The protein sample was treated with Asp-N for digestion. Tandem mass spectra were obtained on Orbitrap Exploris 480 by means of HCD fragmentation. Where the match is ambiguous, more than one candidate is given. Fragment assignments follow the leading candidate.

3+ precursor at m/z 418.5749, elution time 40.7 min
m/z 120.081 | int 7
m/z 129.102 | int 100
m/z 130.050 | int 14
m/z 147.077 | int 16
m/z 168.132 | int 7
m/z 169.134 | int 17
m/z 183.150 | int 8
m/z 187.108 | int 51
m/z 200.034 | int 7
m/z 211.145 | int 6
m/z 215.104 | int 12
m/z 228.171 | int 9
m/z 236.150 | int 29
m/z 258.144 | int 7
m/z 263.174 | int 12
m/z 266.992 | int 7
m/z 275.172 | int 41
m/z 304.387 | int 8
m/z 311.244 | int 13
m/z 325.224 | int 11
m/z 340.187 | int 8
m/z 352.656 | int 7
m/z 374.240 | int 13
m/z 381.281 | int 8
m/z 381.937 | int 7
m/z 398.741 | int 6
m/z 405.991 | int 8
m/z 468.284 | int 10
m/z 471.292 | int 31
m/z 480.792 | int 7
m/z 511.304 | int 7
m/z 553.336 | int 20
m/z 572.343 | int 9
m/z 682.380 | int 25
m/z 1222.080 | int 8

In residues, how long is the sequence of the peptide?
The peptide has 11 residues.

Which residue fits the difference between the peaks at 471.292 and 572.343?
The gap amounts to 101.051; the matching residue is threonine (T) at residue mass 101.048.

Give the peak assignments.
a2 = 187.108; y2 = 275.172; y4 = 471.292; y4²⁺ = 236.150; b6 = 682.380; b5 = 553.336; y1 = 147.077; y1-NH3 = 130.050; y3 = 374.240; b2 = 215.104; internal VKP = 325.224; internal KPIE = 468.284; internal VK = 228.171; y5 = 572.343; internal PIE = 340.187; internal PI-CO = 183.150; y2-NH3 = 258.144; y9-H2O²⁺ = 511.304; internal PI = 211.145

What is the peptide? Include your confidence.
DVKPIETPVKQ
Conf.: confident, 99%
Also possible: none in contention